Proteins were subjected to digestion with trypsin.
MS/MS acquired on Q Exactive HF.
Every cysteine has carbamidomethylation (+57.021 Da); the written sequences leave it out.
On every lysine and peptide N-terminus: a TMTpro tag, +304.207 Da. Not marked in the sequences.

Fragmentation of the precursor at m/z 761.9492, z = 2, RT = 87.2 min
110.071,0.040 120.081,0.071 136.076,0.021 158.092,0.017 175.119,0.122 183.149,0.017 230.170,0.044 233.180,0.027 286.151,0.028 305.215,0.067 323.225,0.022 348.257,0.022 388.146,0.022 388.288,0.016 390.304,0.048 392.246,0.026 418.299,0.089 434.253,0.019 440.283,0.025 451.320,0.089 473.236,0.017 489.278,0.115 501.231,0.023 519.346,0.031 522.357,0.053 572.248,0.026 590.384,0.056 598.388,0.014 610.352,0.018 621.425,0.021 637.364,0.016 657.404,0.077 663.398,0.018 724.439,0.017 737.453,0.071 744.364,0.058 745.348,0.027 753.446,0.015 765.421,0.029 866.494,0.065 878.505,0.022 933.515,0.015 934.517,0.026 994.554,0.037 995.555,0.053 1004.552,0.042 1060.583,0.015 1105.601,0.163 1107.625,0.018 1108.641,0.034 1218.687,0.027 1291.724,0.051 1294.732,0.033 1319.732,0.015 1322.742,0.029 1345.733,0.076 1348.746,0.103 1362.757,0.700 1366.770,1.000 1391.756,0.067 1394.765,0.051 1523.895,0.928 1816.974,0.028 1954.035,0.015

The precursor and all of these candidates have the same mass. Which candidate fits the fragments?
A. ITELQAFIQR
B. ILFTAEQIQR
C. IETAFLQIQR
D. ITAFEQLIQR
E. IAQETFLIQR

Which one? D, ITAFEQLIQR. b and y ions matched in the spectrum: 6 for A, 4 for B, 6 for C, 11 for D and 5 for E.

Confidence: 99%
Matched peaks: 175.119 = y1, 657.404 = y5, 933.515 = y7, 1004.552 = y8, 1105.601 = y9, 418.299 = b1, 519.346 = b2, 590.384 = b3, 737.453 = b4, 866.494 = b5, 994.554 = b6, 158.092 = y1-NH3, 286.151 = y2-NH3, 390.304 = a1, 120.081 = F immonium, 305.215 = whole tag